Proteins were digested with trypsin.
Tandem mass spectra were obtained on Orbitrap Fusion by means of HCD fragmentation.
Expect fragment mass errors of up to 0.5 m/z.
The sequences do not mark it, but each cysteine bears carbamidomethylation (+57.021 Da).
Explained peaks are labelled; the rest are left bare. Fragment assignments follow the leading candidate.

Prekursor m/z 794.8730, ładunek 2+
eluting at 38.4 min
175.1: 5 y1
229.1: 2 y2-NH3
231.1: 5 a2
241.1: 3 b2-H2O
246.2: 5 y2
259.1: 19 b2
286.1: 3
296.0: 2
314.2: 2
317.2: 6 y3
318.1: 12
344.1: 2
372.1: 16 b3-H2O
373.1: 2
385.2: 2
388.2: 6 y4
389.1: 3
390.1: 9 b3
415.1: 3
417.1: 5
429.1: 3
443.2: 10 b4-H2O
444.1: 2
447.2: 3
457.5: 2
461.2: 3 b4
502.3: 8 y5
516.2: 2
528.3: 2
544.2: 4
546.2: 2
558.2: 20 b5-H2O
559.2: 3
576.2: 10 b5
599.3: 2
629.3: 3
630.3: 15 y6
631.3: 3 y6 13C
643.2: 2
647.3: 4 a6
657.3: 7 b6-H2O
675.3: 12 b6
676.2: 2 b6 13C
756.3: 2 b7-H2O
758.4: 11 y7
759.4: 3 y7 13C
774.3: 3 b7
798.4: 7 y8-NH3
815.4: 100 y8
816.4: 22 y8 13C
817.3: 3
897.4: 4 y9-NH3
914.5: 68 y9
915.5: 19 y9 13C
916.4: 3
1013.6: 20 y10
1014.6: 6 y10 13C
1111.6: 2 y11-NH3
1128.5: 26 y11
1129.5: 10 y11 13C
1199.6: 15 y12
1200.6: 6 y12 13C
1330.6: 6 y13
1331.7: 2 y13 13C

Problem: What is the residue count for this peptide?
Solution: Peptide length = 15 residues.

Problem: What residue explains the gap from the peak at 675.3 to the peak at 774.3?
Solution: The peaks are 99.0 apart, matching valine (V) with residue mass 99.1.

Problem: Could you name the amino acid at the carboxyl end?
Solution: Arginine (R)

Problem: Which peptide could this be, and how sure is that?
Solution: EEMADVVGQQNAAAR
Certainty: 0.99

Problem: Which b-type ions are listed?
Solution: b2, b3, b4, b5, b6 and b7.

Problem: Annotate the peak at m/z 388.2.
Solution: At m/z 388.2 the ion is y4, which denotes the last 4 residues (AAAR), charge 1+.

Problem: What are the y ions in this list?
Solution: y1, y2, y3, y4, y5, y6, y7, y8, y9, y10, y11, y12 and y13.

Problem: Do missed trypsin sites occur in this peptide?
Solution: None were missed.